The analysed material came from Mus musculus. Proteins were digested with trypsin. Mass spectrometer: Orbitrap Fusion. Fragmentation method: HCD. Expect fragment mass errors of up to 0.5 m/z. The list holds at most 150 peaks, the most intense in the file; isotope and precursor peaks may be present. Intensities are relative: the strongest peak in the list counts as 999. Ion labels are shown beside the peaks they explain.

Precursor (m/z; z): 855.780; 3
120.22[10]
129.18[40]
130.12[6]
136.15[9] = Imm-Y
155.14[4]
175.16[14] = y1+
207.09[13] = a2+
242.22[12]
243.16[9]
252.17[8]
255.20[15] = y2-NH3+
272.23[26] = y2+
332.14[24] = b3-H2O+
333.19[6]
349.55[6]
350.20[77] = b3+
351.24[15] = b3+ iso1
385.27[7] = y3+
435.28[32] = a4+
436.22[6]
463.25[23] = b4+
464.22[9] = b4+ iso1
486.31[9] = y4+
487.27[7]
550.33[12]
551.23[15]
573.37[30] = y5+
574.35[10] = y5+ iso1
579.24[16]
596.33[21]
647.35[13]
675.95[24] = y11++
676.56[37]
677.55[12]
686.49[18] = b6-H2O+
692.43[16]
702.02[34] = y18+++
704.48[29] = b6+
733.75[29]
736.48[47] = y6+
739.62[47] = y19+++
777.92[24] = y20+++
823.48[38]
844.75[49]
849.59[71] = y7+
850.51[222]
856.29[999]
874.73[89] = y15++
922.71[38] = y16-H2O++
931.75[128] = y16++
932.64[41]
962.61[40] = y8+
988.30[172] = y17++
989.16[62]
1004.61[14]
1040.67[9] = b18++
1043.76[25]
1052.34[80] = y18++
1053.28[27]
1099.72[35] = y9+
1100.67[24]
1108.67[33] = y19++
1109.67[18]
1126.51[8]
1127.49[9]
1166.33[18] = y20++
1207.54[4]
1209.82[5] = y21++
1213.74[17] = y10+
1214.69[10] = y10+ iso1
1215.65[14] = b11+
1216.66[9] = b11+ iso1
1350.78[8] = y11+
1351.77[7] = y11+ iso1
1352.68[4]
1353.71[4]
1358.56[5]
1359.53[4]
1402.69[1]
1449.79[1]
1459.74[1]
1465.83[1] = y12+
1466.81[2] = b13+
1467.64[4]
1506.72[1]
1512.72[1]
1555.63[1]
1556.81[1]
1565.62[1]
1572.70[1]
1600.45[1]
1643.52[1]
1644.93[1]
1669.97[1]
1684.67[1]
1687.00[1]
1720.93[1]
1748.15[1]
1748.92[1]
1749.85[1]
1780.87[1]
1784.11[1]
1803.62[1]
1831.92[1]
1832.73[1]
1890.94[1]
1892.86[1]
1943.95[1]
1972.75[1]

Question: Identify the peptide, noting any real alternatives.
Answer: FSDLKLNGPQDHNHLLYSTIPR
Conf.: confident, 99%

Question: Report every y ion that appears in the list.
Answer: y1, y2, y3, y4, y5, y6, y7, y8, y9, y10, y11, y12, y15, y16, y17, y18, y19, y20 and y21.

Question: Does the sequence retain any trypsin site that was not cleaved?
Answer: The peptide has 1, after K5.

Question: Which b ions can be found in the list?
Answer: b3, b4, b6, b11, b13 and b18.

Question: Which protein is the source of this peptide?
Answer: Catenin delta-1 (Ctnnd1, P30999), residues 80 to 101; it is shared, with other genes numbering 1.